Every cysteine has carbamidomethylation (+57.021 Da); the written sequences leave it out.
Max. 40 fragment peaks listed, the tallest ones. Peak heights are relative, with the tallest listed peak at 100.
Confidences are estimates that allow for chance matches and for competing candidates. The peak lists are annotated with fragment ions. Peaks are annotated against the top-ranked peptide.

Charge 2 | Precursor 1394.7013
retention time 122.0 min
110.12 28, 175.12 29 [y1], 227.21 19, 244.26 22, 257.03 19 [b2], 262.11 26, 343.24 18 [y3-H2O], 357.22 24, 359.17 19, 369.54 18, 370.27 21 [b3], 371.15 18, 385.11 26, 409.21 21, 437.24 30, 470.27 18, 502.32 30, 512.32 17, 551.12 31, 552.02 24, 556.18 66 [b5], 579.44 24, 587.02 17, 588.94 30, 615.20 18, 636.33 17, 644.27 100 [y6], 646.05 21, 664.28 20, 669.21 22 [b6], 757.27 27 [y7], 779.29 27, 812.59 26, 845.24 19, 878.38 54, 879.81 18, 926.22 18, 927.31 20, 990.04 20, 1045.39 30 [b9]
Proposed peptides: {"(+26.02)-TELEGIFNDSTLLADLDSALPEGSVR": 0.40}

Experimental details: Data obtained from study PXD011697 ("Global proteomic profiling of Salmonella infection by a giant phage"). Source species: Salmonella phage SPN3US. Conditions of this sample: material: cells; medium: M9CA medium with glucose. Enzyme used for proteolysis: trypsin. MS/MS acquired on Orbitrap Fusion Lumos. Fragment tolerance: 0.5 m/z.